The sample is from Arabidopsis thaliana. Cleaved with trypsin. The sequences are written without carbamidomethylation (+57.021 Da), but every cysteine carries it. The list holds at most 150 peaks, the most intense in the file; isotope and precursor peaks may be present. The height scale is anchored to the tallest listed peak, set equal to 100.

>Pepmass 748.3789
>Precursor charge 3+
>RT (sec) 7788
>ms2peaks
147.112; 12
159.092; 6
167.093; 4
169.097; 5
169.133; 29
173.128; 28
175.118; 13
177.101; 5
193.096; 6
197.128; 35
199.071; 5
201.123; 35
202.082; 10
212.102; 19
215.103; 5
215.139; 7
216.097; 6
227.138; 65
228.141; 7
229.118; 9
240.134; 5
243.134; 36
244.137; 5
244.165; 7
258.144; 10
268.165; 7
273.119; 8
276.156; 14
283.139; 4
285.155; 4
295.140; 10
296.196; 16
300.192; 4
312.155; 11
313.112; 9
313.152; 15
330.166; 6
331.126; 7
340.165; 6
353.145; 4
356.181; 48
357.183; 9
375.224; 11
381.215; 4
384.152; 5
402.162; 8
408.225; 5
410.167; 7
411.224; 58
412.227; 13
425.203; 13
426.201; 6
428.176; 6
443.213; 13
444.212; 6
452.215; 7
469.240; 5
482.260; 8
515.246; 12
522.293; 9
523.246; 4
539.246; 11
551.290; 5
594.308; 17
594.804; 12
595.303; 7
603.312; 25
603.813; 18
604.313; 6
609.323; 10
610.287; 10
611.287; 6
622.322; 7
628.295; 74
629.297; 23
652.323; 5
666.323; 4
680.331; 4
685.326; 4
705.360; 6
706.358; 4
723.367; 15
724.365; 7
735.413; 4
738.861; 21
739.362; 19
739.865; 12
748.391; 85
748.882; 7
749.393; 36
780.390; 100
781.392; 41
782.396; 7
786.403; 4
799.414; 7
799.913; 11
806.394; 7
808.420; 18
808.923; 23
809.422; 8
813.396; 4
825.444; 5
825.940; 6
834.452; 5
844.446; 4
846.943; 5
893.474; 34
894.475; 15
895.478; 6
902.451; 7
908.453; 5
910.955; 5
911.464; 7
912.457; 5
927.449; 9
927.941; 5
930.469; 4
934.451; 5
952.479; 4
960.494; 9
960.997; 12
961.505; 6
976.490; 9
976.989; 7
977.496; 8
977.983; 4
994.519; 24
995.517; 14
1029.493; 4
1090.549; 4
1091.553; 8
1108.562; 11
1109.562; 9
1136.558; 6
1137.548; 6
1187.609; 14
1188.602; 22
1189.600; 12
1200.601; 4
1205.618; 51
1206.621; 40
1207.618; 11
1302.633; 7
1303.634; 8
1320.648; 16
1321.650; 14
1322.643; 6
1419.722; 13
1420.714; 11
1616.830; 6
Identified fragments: 147.112 -> y1; 276.156 -> y2; 375.224 -> y3; 522.293 -> y4; 609.323 -> y5; 723.367 -> y6; 780.390 -> y7; 893.474 -> y8; 994.519 -> y9; 1108.562 -> y10; 1205.618 -> y11; 603.312 -> y11^2; 1320.648 -> y12; 1419.722 -> y13; 808.420 -> y15^2; 227.138 -> b2; 356.181 -> b3; 443.213 -> b4; 628.295 -> b6; 258.144 -> y2-H2O; 705.360 -> y6-H2O; 1090.549 -> y10-H2O; 1187.609 -> y11-H2O; 594.308 -> y11-H2O^2; 1302.633 -> y12-H2O; 799.414 -> y15-H2O^2; 799.913 -> y15-NH3^2; 425.203 -> b4-H2O; 539.246 -> b5-H2O; 610.287 -> b6-H2O; 169.097 -> int AP; 169.133 -> int PV-CO; 197.128 -> int PV; 201.123 -> int VE-CO; 202.082 -> int SN; 212.102 -> int PN; 215.103 -> int VD; 215.139 -> int TI; 216.097 -> int NT; 229.118 -> int VE; 243.134 -> int LE; 268.165 -> int APV; 273.119 -> int SNA; 283.139 -> int NAP; 285.155 -> int IGN; 295.140 -> int PNT-H2O; 296.196 -> int PVV; 312.155 -> int VDP; 313.112 -> int ESN-H2O; 313.152 -> int PNT; 330.166 -> int LES; 331.126 -> int ESN; 402.162 -> int ESNA; 411.224 -> int PVVD; 426.201 -> int VDPN; 428.176 -> int DPNT; 444.212 -> int LESN; 622.322 -> int PVVDPN; 228.141 -> b2+i; 244.137 -> int LE+i; 357.183 -> b3+i; 412.227 -> int PVVD+i; 603.813 -> y11^2+i; 604.313 -> y11^2+2i; 611.287 -> b6-H2O+i; 629.297 -> b6+i; 706.358 -> y6-H2O+i; 724.365 -> y6+i; 781.392 -> y7+i; 782.396 -> y7+2i; 808.923 -> y15^2+i; 809.422 -> y15^2+2i; 894.475 -> y8+i; 895.478 -> y8+2i; 995.517 -> y9+i; 1109.562 -> y10+i; 1206.621 -> y11+i; 1207.618 -> y11+2i; 1303.634 -> y12-H2O+i; 1321.650 -> y12+i; 1322.643 -> y12+2i; 1420.714 -> y13+i
Assignment: [Acetyl]-ALESNAPVVDPNTIGNSFVEK (confidence 0.99)
Chemical formula: C98H155N25O35 | Share of listed intensity explained: 70% | Bond coverage: 17 of 20 | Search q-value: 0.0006 | Protein: At1g13730 (At1g13730, Q9LMX6) | Position in protein: 2-22 | Protein's organism: Arabidopsis thaliana | Observed mass: 2242.115 Da